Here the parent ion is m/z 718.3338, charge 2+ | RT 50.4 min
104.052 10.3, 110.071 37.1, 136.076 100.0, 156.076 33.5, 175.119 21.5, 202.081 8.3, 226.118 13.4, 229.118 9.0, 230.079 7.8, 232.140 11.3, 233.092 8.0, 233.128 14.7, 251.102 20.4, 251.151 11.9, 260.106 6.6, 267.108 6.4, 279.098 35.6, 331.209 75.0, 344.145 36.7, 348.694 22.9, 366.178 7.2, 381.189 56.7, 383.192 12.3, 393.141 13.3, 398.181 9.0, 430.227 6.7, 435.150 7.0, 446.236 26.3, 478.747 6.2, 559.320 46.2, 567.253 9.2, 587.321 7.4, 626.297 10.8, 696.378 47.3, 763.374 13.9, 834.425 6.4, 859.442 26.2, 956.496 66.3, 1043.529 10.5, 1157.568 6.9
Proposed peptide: YDNSPYHLDVGR
Chance of being right: 99%
Alternatives: none close
Modifications: none | Chemical formula: C63H90N18O21 | Calculated mass: 1434.6528 Da | Mass error: +0.2 ppm | Neutral mass: 1434.653 Da
Peaks accounted for:
104.052 10.3 unassigned, 110.071 37.1 H immonium, 136.076 100.0 Y immonium, 156.076 33.5 unassigned, 175.119 21.5 y1, 202.081 8.3 int(NS), 226.118 13.4 unassigned, 229.118 9.0 unassigned, 230.079 7.8 int(DN), 232.140 11.3 y2, 233.092 8.0 unassigned, 233.128 14.7 unassigned, 251.102 20.4 a2, 251.151 11.9 int(HL), 260.106 6.6 unassigned, 267.108 6.4 unassigned, 279.098 35.6 b2, 331.209 75.0 y3, 344.145 36.7 unassigned, 348.694 22.9 y6++, 366.178 7.2 int(HLD), 381.189 56.7 unassigned, 383.192 12.3 unassigned, 393.141 13.3 b3, 398.181 9.0 int(PYH), 430.227 6.7 y7++, 435.150 7.0 unassigned, 446.236 26.3 y4, 478.747 6.2 y8++, 559.320 46.2 y5, 567.253 9.2 unassigned, 587.321 7.4 unassigned, 626.297 10.8 int(PYHLD), 696.378 47.3 y6, 763.374 13.9 unassigned, 834.425 6.4 unassigned, 859.442 26.2 y7, 956.496 66.3 y8, 1043.529 10.5 y9, 1157.568 6.9 y10
Further peaks fit a co-eluting peptide: IDDMQAPVGEPQH (2+, m/z 718.83): y1 at 156.076; b2 at 229.118; b3 at 344.145; y3 at 381.189; y5 at 567.253; y7 at 763.374

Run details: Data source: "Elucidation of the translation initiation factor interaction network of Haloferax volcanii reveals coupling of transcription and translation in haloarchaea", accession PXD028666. Species sampled: Haloferax volcanii. The proteins had been digested by trypsin. These are HCD spectra acquired on LTQ Orbitrap Velos.